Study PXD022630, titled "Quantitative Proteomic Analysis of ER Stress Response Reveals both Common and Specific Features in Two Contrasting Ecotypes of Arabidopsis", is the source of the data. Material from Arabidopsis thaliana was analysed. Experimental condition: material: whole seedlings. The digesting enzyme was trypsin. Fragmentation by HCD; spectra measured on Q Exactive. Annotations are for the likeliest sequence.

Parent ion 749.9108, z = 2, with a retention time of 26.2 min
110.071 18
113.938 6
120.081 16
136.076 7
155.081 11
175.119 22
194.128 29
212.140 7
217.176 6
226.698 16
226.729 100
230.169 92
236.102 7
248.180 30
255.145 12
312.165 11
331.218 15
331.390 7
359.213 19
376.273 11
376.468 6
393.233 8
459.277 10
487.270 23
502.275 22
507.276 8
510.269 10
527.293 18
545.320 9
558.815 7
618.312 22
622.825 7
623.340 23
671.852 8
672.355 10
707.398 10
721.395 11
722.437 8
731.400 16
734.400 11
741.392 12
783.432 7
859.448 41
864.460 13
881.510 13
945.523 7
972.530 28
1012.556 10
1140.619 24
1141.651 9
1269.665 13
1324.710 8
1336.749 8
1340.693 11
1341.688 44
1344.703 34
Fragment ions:
y1 175.119
y5 527.293
y8 881.510
y9 1012.556
y10 1140.619
b1 359.213
b2 487.270
b3 618.312
b4 731.400
b5 859.448
b6 972.530
b10 1324.710
y2-NH3 255.145
y3-NH3 312.165
y5-NH3 510.269
a1 331.218
a2 459.277
precursor-NH3 2+ 741.392
cleaved tag 230.169
Match: (+229.16)-EQMLQLPTGPR 0.99
Modifications: a TMT 6/10/11-plex tag on the N-terminus | Explained intensity: 42% | Cleavages seen: 7 of 10 | Stretches of unproven order: P7-P10